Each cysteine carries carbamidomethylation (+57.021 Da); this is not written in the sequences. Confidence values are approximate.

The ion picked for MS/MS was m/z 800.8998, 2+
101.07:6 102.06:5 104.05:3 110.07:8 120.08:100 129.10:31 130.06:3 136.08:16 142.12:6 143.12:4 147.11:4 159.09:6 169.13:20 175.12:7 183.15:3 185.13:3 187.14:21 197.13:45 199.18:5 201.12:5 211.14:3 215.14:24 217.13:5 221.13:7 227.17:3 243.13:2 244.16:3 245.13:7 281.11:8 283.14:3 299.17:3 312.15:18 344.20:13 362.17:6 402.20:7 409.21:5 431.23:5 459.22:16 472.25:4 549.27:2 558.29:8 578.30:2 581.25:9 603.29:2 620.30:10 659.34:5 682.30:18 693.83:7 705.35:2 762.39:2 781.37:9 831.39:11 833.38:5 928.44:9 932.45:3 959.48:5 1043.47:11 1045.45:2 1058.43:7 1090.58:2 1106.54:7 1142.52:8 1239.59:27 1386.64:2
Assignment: ITFPVDFVTGDKFD (secure)
PTMs: none
Calculated mass: 1599.7821 Da
Mass error: +1.9 ppm
Matched intensity: 65%
Bonds covered: 10 of 13
From protein: Phosphoglycerate kinase 2 (PGK2, P07205)
Residues: 280-293
Species: Homo sapiens
What each peak is: 120.08 F immonium; 187.14 a2+; 197.13 b2-H2O+; 201.12 int. VT; 215.14 b2+; 217.13 int. FP-CO; 245.13 int. FP; 281.11 y2+; 312.15 int. PVD; 344.20 b3-H2O+; 362.17 int. VDF; 402.20 int. TGDK; 409.21 y3+; 459.22 int. FPVD; 558.29 int. PVDFV; 581.25 y5+; 620.30 y11++; 659.34 int. PVDFVT; 682.30 y6+; 693.83 y12++; 781.37 y7+; 928.44 y8+; 1043.47 y9+; 1142.52 y10+; 1239.59 y11+; 1386.64 y12+

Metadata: Organism of origin: Homo sapiens. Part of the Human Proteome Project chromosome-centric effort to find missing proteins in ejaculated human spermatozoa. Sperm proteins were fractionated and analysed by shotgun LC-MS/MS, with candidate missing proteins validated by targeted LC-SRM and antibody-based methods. Sample conditions: material: ejaculated spermatozoa. Precursors were fragmented using HCD.